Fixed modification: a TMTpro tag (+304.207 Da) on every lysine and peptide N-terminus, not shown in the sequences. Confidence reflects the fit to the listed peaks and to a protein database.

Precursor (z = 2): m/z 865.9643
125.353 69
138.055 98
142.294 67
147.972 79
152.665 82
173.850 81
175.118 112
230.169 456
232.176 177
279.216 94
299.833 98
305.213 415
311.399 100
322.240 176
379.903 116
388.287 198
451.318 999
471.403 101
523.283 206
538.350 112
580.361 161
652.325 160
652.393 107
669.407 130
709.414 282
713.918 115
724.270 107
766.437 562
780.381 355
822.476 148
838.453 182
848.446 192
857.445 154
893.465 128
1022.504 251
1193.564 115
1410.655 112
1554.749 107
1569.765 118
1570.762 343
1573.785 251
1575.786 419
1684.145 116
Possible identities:
* W[+31.9898]EQIEGNSK (probable)
PTMs: dioxidation on W1 | Molecular formula: C63[13C]14H121N15[15N]4O25 | Monoisotopic mass: 1729.9132 Da | Protein: Polypeptide N-acetylgalactosaminyltransferase 2 (Galnt2, Q6PB93) | Position in protein: 521-529 | Measured neutral mass: 1729.914 Da
Ion assignments: 451.32 y1 | 538.35 y2 | 652.39 y3 | 709.41 y4 | 838.45 y5 | 523.28 b1 | 652.33 b2 | 780.38 b3 | 893.47 b4 | 1022.50 b5 | 1193.56 b7 | 857.45 precursor-NH3 2+ | 305.21 whole tag

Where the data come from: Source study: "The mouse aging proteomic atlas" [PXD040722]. Taxonomy: Mus musculus. Experimental condition: strain: C57BL/6J; genotype: wild type; mixed in run: ages 6, 15, 24 and 30 months. Digest: trypsin. Instrument: Orbitrap Fusion Lumos.